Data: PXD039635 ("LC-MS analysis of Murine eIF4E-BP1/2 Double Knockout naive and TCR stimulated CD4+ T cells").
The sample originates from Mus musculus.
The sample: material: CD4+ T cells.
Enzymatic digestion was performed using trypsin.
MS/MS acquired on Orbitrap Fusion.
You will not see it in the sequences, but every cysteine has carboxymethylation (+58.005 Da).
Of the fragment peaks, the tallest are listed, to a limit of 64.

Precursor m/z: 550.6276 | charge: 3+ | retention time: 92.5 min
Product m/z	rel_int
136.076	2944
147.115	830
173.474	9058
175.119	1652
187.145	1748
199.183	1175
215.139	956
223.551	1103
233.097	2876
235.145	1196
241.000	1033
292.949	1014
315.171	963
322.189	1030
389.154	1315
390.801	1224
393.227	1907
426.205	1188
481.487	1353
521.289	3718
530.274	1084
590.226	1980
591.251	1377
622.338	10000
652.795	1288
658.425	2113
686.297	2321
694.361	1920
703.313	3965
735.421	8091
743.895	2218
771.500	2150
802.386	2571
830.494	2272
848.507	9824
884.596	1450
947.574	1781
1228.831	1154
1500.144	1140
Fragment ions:
175.119  y(1) +R
322.189  y(2) +F
393.227  y(3) +A
521.289  y(4) +Q
622.338  y(5) +T
735.421  y(6) +L
848.507  y(7) +L
947.574  y(8) +V
389.154  b(3) +CVQ
590.226  b(5) +SN
703.313  b(6) +I
802.386  b(7) +V
830.494  y(7)-H2O
686.297  b(6)-NH3
233.097  a(2)
187.145  int LT-CO
215.139  int LT
315.171  int VQS
Peptide: CVQSNIVLLTQAFR [confident]
Modified residues: only the fixed ones
Molecular formula: C72H120N20O22S
Mass error: +0.2 ppm
Explained intensity: 61%
Bond coverage: 10 of 13
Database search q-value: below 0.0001
Protein: Glutaminase kidney isoform, mitochondrial (Gls, D3Z7P3)
Organism: Mus musculus
Order not fixed by the main ion series: C1-Q3, S4-N5